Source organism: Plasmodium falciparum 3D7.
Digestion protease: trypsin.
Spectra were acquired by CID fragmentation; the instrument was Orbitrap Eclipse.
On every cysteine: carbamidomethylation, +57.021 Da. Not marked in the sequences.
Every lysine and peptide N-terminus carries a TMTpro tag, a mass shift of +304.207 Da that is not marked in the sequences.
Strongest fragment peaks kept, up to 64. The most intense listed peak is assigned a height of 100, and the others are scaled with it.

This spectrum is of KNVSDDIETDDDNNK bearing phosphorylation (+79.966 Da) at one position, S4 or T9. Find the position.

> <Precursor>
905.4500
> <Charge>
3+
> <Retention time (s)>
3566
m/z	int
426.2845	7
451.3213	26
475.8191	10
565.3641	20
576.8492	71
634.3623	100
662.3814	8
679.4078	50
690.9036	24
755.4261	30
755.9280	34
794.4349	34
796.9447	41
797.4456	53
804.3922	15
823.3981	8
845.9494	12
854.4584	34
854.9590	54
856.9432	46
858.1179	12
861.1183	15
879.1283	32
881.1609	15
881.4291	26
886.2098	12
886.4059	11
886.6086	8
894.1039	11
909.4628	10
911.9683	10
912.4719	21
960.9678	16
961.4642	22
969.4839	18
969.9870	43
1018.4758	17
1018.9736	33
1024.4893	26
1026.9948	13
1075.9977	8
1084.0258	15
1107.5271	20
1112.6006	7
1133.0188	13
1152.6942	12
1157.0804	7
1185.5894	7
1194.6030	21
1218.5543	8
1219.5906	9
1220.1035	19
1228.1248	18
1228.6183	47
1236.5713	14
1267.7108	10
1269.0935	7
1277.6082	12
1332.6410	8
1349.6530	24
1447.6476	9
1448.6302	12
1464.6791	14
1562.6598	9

Evidence: b5(2+) at 576.8492, b6(2+) at 634.3623 and b8(2+) at 755.4261. Fits T9. Does not fit S4. site: T9 | peptide: KNVSDDIET(ph)DDDNNK.

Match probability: 0.99
Peaks accounted for:
426.2845	b2(2+)
451.3213	y1
475.8191	b3(2+)
565.3641	y2
576.8492	b5(2+)
634.3623	b6(2+)
662.3814	y3-NH3
679.4078	y3
690.9036	b7(2+)
755.4261	b8(2+)
755.9280	b8(2+) isotope
794.4349	y4
796.9447	b9-H3PO4(2+)
797.4456	b9-H3PO4(2+) isotope
854.4584	b10-H3PO4(2+)
854.9590	b10-H3PO4(2+) isotope
909.4628	y5
911.9683	b11-H3PO4(2+)
912.4719	b11-H3PO4(2+) isotope
960.9678	b11(2+)
961.4642	b11(2+) isotope
969.4839	b12-H3PO4(2+)
1018.4758	b12(2+)
1018.9736	b12(2+) isotope
1024.4893	y6
1107.5271	y7-H3PO4
1152.6942	b5
1236.5713	y8-H3PO4
1267.7108	b6
1349.6530	y9-H3PO4
1464.6791	y10-H3PO4
1562.6598	y10